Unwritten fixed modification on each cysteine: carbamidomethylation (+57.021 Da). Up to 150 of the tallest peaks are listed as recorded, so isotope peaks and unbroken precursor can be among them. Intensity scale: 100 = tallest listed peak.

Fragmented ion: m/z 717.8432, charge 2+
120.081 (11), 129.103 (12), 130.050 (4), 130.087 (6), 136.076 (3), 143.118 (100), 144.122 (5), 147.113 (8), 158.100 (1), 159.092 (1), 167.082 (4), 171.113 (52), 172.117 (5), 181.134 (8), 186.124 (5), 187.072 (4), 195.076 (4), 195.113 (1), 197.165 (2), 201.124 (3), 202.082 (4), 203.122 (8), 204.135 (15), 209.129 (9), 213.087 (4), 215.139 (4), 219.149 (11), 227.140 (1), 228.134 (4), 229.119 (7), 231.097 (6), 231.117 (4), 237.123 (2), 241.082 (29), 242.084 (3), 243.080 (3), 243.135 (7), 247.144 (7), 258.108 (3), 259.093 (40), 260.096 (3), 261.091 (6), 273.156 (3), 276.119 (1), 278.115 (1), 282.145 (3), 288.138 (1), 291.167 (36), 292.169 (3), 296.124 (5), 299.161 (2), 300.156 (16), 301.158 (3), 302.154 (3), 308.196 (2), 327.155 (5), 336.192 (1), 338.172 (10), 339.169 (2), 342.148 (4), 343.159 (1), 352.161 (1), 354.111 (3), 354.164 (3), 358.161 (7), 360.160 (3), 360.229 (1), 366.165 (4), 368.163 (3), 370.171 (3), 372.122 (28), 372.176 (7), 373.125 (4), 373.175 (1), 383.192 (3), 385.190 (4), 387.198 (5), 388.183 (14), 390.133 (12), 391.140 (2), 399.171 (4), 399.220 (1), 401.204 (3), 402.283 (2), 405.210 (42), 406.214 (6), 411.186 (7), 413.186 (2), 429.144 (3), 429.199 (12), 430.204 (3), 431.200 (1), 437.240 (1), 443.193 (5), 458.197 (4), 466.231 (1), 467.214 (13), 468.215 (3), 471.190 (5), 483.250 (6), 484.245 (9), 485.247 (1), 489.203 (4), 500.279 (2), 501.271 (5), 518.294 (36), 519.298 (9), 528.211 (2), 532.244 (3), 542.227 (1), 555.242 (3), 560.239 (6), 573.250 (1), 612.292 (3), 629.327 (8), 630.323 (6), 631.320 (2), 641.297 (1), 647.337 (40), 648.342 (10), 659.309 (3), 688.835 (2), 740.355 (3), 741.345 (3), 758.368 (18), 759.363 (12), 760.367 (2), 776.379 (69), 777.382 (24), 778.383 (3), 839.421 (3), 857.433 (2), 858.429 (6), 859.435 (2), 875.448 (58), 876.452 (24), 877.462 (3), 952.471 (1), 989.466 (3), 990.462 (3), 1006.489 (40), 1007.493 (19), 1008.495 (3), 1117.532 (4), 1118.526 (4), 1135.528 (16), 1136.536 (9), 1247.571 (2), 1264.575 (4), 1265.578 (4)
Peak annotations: 147.113 y1+, 204.135 y2+, 291.167 y3+, 405.210 y4+, 518.294 y5+, 647.337 y6+, 776.379 y7+, 875.448 y8+, 1006.489 y9+, 1135.528 y10+, 1264.575 y11+, 171.113 b2+, 300.156 b3+, 429.199 b4+, 560.239 b5+, 659.309 b6+, 129.103 y1-H2O+, 130.087 y1-NH3+, 186.124 y2-H2O+, 273.156 y3-H2O+, 387.198 y4-H2O+, 388.183 y4-NH3+, 500.279 y5-H2O+, 501.271 y5-NH3+, 629.327 y6-H2O+, 758.368 y7-H2O+, 857.433 y8-H2O+, 858.429 y8-NH3+, 989.466 y9-NH3+, 282.145 b3-H2O+, 411.186 b4-H2O+, 542.227 b5-H2O+, 641.297 b6-H2O+, 143.118 a2+, 401.204 a4+, 532.244 a5+, 201.124 VE-CO internal, 202.082 NS internal, 203.122 MV-CO internal, 215.139 LE-CO internal, 228.134 LN internal, 229.119 VE internal, 231.097 EE-CO internal, 231.117 MV internal, 241.082 EE-H2O internal, 243.080 EM-H2O internal, 243.135 LE internal, 259.093 EE internal, 261.091 EM internal, 342.148 EMV-H2O internal, 354.164 LEE-H2O internal, 358.161 VEE internal, 360.160 EMV internal, 372.122 EEM-H2O internal, 372.176 LEE internal, 390.133 EEM internal, 489.203 EEMV internal, 144.122 a2+ M+1, 172.117 b2+ M+1, 242.084 EE-H2O internal M+1, 260.096 EE internal M+1, 292.169 y3+ M+1, 301.158 b3+ M+1, 373.125 EEM-H2O internal M+1, 391.140 EEM internal M+1, 406.214 y4+ M+1, 430.204 b4+ M+1, 519.298 y5+ M+1, 648.342 y6+ M+1, 777.382 y7+ M+1, 778.383 y7+ M+2, 859.435 y8-NH3+ M+1, 876.452 y8+ M+1, 877.462 y8+ M+2, 990.462 y9-NH3+ M+1, 1007.493 y9+ M+1, 1008.495 y9+ M+2, 1136.536 y10+ M+1, 1265.578 y11+ M+1
Peptide: GLEEMVEELNSGK (99%)
Chemical formula: C59H99N15O24S | Mass error: +0.7 ppm | Matched intensity: 80% | Bond coverage: 11 of 12 | Source protein: Drebrin-like protein (DBNL, Q9UJU6) | Protein positions: 49-61 | Precursor neutral mass: 1433.672 Da

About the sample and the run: Sample source (organism): Homo sapiens. Fragmentation | HCD.